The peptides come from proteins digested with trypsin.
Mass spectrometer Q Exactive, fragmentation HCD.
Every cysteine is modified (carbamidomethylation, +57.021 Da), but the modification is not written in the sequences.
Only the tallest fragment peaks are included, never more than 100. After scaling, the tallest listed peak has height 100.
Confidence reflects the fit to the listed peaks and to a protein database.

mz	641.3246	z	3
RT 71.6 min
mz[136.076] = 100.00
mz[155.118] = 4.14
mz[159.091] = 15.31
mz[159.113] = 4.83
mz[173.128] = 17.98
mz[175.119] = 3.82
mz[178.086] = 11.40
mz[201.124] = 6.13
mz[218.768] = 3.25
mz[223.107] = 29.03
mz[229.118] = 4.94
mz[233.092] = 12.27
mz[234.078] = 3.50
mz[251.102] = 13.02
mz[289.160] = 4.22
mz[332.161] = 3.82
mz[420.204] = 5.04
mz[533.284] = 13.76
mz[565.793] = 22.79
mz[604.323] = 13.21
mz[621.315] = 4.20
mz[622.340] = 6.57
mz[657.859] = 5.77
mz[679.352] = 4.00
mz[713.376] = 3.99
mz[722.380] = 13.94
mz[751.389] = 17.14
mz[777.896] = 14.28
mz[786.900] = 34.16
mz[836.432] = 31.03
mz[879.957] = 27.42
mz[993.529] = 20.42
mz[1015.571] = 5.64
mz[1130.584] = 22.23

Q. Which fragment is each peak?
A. 136.076 Y immonium, 175.119 y1, 201.124 int VE-CO, 223.107 a2, 229.118 int VE, 233.092 b2-H2O, 251.102 b2, 289.160 y2, 332.161 b3-H2O, 420.204 y3, 533.284 y4, 565.793 y8(2+), 604.323 y5, 622.340 y9(2+), 657.859 y10(2+), 713.376 y11-H2O(2+), 722.380 y11(2+), 751.389 y6, 777.896 y12-H2O(2+), 786.900 y12(2+), 836.432 y13(2+), 879.957 y14(2+), 993.529 y7, 1130.584 y8

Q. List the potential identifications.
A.
1. YSVEEAIHK(+114.04)FALMNR (almost certain)

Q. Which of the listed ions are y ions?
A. y1, y2, y3, y4, y5, y6, y7, y8, y9, y10, y11, y12, y13 and y14.

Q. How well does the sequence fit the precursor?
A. The theoretical m/z is 641.3245, which gives an error of +0.2 ppm.

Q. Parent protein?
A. Sorting nexin-10 (Snx10, Q9CWT3), residues 140 to 154.

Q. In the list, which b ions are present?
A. b2.